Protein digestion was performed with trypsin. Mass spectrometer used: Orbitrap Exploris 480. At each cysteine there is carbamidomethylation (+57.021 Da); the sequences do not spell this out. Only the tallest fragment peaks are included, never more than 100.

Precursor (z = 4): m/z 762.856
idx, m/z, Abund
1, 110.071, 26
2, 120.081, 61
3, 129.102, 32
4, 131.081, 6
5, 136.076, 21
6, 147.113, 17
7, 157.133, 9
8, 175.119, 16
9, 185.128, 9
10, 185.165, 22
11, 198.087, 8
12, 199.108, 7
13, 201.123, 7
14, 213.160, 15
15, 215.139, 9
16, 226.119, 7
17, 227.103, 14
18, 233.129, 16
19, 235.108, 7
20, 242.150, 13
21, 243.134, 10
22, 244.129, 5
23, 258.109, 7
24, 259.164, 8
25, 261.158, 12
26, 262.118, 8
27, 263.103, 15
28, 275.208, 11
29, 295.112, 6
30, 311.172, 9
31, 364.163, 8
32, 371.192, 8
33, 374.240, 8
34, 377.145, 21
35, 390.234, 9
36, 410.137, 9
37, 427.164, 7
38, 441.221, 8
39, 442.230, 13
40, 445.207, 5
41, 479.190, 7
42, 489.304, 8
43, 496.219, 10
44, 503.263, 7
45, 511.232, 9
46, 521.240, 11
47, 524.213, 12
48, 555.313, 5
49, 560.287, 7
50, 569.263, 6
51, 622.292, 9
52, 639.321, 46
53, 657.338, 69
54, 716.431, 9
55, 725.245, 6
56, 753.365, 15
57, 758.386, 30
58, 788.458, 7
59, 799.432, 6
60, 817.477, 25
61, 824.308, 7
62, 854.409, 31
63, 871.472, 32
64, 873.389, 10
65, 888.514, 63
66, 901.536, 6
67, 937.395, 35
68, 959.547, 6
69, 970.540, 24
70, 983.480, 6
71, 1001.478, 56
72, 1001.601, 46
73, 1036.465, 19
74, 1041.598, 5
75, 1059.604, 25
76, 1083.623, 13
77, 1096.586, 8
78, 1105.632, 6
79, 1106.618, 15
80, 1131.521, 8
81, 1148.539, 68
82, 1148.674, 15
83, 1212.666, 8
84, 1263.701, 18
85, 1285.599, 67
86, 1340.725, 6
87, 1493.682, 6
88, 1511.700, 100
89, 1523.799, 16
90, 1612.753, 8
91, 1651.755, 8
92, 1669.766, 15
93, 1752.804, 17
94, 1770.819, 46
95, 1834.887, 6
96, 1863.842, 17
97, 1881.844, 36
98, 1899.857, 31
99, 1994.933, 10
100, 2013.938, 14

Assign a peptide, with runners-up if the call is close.
  VLFM[+15.9949]DEGEVLETGTPEHFFTNPTHER - 99%

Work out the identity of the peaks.
175.119 (y1 +R) | 441.221 (y3 +HE) | 639.321 (y5 +PT) | 753.365 (y6 +N) | 854.409 (y7 +T) | 1001.478 (y8 +F) | 1148.539 (y9 +F) | 1285.599 (y10 +H) | 1511.700 (y12 +PE) | 1612.753 (y13 +T) | 1669.766 (y14 +G) | 1770.819 (y15 +T) | 1899.857 (y16 +E) | 213.160 (b2 +VL) | 622.292 (b5 +FM[+15.9949]D) | 937.395 (b8 +EGE) | 1036.465 (b9 +V) | 983.480 (y8-H2O) | 1493.682 (y12-H2O) | 1651.755 (y14-H2O) | 1752.804 (y15-H2O) | 1881.844 (y16-H2O) | 1994.933 (y17-H2O) | 185.165 (a2) | 199.108 (internal TP) | 215.139 (internal LE-CO) | 227.103 (internal PE) | 243.134 (internal LE) | 261.158 (internal LF) | 295.112 (internal FM[+15.9949]) | 364.163 (internal PEH) | 410.137 (internal FM[+15.9949]D) | 511.232 (internal PEHF) | 110.071 (Imm-H) | 120.081 (Imm-F)
Probable second peptide in the scan: ALGAELVLTPGPAGMK [z=2] - 147.113 (y1) | 185.128 (b2) | 242.150 (b3) | 442.230 (b5) | 503.263 (y5) | 555.313 (b6) | 560.287 (y6) | 657.338 (y7) | 758.386 (y8) | 871.472 (y9) | 970.540 (y10) | 1083.623 (y11) | 1212.666 (y12) | 1340.725 (y14)